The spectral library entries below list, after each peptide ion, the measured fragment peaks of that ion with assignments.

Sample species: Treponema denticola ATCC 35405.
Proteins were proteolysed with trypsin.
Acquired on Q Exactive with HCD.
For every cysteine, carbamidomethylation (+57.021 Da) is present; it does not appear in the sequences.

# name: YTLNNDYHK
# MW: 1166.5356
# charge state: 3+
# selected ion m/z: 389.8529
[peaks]
120.081 / 137
126.055 / 28
129.102 / 160 y1-H2O
130.086 / 94 y1-NH3
136.076 / 999 Y immonium
142.123 / 22
143.118 / 49
145.097 / 17
147.044 / 44
147.113 / 150 y1
156.077 / 51
158.093 / 26
169.134 / 41
171.077 / 34
175.119 / 72
183.113 / 36
187.144 / 403 int TL-CO
189.088 / 19
192.102 / 180
197.129 / 56 int TL-H2O
199.072 / 22
202.086 / 21
207.113 / 30
212.067 / 17
215.139 / 59 int TL
228.135 / 18 int LN
229.093 / 45 int NN
230.080 / 21
237.124 / 72 a2
243.134 / 10
247.109 / 28 b2-H2O
258.146 / 28
259.155 / 10
265.120 / 19 b2
266.162 / 89 y2-H2O
273.135 / 28 int YH-CO
276.156 / 23
282.188 / 19
284.104 / 17
284.172 / 111 y2
288.203 / 33
301.130 / 88 int YH
303.213 / 35
319.141 / 15
325.704 / 10
327.095 / 22
344.121 / 42 int NND
381.220 / 36
395.681 / 15 y6^2
416.158 / 18 int DYH
416.299 / 63
435.273 / 26
447.235 / 78 y3
522.300 / 14
538.268 / 16
562.265 / 26 y4
563.366 / 48
616.250 / 20
644.246 / 25
650.399 / 21
659.286 / 20 y5-NH3
676.306 / 43 y5
756.305 / 25
773.322 / 46 y6-NH3
790.346 / 73 y6
Match probability: 0.99

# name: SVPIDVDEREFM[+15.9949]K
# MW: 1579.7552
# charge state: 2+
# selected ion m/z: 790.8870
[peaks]
120.081 / 117 F immonium
124.506 / 24
129.102 / 300 y1-H2O
130.086 / 120 y1-NH3
136.076 / 102
138.055 / 28
147.113 / 174 y1
155.082 / 36
159.113 / 627 a2
175.119 / 60
183.114 / 23
183.149 / 999
185.165 / 22
187.108 / 151 b2
201.124 / 26
210.026 / 34
211.144 / 239
212.142 / 23
213.087 / 34
221.074 / 27
226.155 / 25
229.118 / 34
230.150 / 57 y2-CH4SO
244.166 / 106
254.151 / 34
255.146 / 43
267.109 / 21
284.161 / 59 b3
294.148 / 72 y2
302.098 / 21
312.167 / 57
326.171 / 454 int PID
329.191 / 20
336.119 / 23
341.184 / 29
350.135 / 30
377.219 / 23 y3-CH4SO
396.206 / 22
397.247 / 66 b4
425.241 / 49 int VPID
441.215 / 26 y3
442.278 / 236
464.250 / 21
477.730 / 25
503.253 / 39 y8-CH4SO^2
534.266 / 31
535.256 / 28 y8^2
537.266 / 28
540.266 / 66 int PIDVD
560.767 / 57 y9-CH4SO^2
579.283 / 48
592.769 / 71 y9^2
617.311 / 80 y10-CH4SO^2
635.279 / 35
649.307 / 56 y10^2
656.831 / 22
662.365 / 56 y5-CH4SO
663.304 / 35
665.836 / 430 y11-CH4SO^2
697.835 / 228 y11^2
726.360 / 42 b7
727.305 / 29
734.347 / 25
748.368 / 24
763.454 / 23
773.402 / 71
774.386 / 33
805.387 / 33
825.408 / 23
830.474 / 20
837.389 / 33 b8-H2O
855.403 / 166 b8
863.391 / 36
877.410 / 23
891.384 / 22
906.431 / 116 y7-CH4SO
926.460 / 28
941.402 / 22
954.449 / 50
970.430 / 102 y7
974.421 / 26
992.431 / 63
1005.501 / 152 y8-CH4SO
1038.421 / 31
1056.435 / 58
1069.503 / 96 y8
1073.526 / 88
1101.522 / 50
1102.520 / 72
1103.500 / 49
1120.525 / 428 y9-CH4SO
1166.517 / 46 y9-H2O
1169.516 / 24
1184.530 / 345 y9
1202.567 / 66
1233.612 / 138 y10-CH4SO
1266.569 / 35
1297.610 / 97 y10
1330.665 / 212 y11-CH4SO
1394.667 / 98 y11
Match probability: 0.99

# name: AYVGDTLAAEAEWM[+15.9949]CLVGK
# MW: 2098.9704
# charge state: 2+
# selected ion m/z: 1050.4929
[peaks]
120.081 / 484
129.102 / 605 y1-H2O
130.065 / 90
130.086 / 161 y1-NH3
136.076 / 894 Y immonium
138.055 / 111
143.118 / 73
147.113 / 277 y1
157.098 / 71
159.092 / 256 W immonium
169.134 / 82
170.060 / 81
171.113 / 111
173.129 / 127
175.119 / 205
183.113 / 75
183.149 / 130
185.129 / 89
185.165 / 97
186.123 / 120 y2-H2O
187.109 / 78 y2-NH3
187.144 / 155
197.129 / 162
199.108 / 93
201.087 / 107
201.124 / 204
204.135 / 495 y2
207.113 / 837 a2
211.145 / 128
212.103 / 88
215.139 / 299
217.082 / 132
219.149 / 164
227.103 / 73
229.119 / 106
235.108 / 999 b2
235.142 / 127
242.151 / 70
243.135 / 79
244.094 / 71
244.166 / 125
245.130 / 69
246.129 / 90
247.145 / 117
256.093 / 123
261.160 / 70
263.103 / 70
263.139 / 145
268.166 / 114
272.125 / 299 int VGD
274.100 / 210
275.175 / 109
286.177 / 132 y3-NH3
303.171 / 112
303.204 / 233 y3
308.073 / 94
312.156 / 83 int DTL-H2O
316.166 / 91 b3-H2O
327.131 / 90
330.168 / 71 int DTL
334.122 / 106
334.177 / 198 b3
341.183 / 82
343.162 / 88 int AAEA
355.162 / 142
362.179 / 75
369.177 / 110
373.171 / 164 int VGDT
416.287 / 131 y4
421.157 / 135 int M[+15.9949]CL
435.186 / 133 int YVGD
440.207 / 99
458.215 / 106
472.203 / 76
494.155 / 71 int WM[+15.9949]C
504.318 / 91
511.250 / 74
529.259 / 77
538.303 / 176
539.290 / 77
557.298 / 85
576.322 / 283 y5
602.299 / 146
658.288 / 90
659.360 / 195 y6-CH4SO
723.354 / 121 y6
773.394 / 70
845.438 / 203 y7-CH4SO
909.433 / 126 y7
974.472 / 88 y8-CH4SO
1033.495 / 327
1038.474 / 71 y8
1045.519 / 164 y9-CH4SO
1109.513 / 104 y9
1146.579 / 129
1174.556 / 112 y10-CH4SO
1245.588 / 131 y11-CH4SO
1309.594 / 115 y11
1316.632 / 151 y12-CH4SO
1380.632 / 85 y12
Match probability: 0.99

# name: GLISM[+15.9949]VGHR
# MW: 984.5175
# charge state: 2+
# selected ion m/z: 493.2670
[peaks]
120.081 / 327
127.087 / 55
129.102 / 707
130.086 / 198
132.081 / 41
136.076 / 378
136.086 / 32
141.102 / 44
143.118 / 777 a2
146.096 / 71
147.113 / 214
150.055 / 45
154.050 / 37
155.081 / 34
155.118 / 41
157.134 / 33
158.093 / 115 y1-NH3
159.092 / 66
169.097 / 35
169.134 / 45
171.076 / 33
171.113 / 245 b2
173.129 / 78
175.119 / 640 y1
178.063 / 51
183.113 / 52
183.149 / 47
185.129 / 40
185.165 / 57
187.071 / 34
187.144 / 79
193.110 / 60
195.089 / 75
197.128 / 73
199.181 / 103
200.140 / 50
201.124 / 111
203.118 / 105
211.181 / 165
213.086 / 52
215.138 / 33
219.113 / 40
221.105 / 39
223.156 / 39
225.101 / 37
226.119 / 36
228.134 / 55
229.155 / 111
230.113 / 61
235.075 / 60
239.115 / 40
239.175 / 44
240.136 / 45
243.133 / 34
251.150 / 66
257.149 / 75
258.144 / 36
260.197 / 38
261.155 / 33
271.176 / 37
276.156 / 36 y5-CH4SO^2
284.198 / 34 b3
288.202 / 35
295.151 / 37 y2-NH3
303.214 / 69
308.156 / 34 y5^2
312.181 / 60 y2
319.672 / 88 y6-CH4SO^2
338.183 / 59
348.191 / 90
351.671 / 91 y6^2
368.719 / 66
369.200 / 251 y3
371.230 / 37 b4
374.241 / 50
376.214 / 34
404.261 / 49
410.238 / 88
468.269 / 296 y4
515.332 / 42
516.335 / 46
544.310 / 147
551.305 / 193 y5-CH4SO
569.306 / 53
578.307 / 32
615.301 / 78 y5
616.381 / 112
617.381 / 179
620.325 / 50
621.312 / 76
627.365 / 33
638.338 / 999 y6-CH4SO
648.318 / 36
702.336 / 382 y6
734.395 / 33
751.422 / 343 y7-CH4SO
754.443 / 59
777.369 / 44
815.422 / 86 y7
816.449 / 36
Match probability: 0.99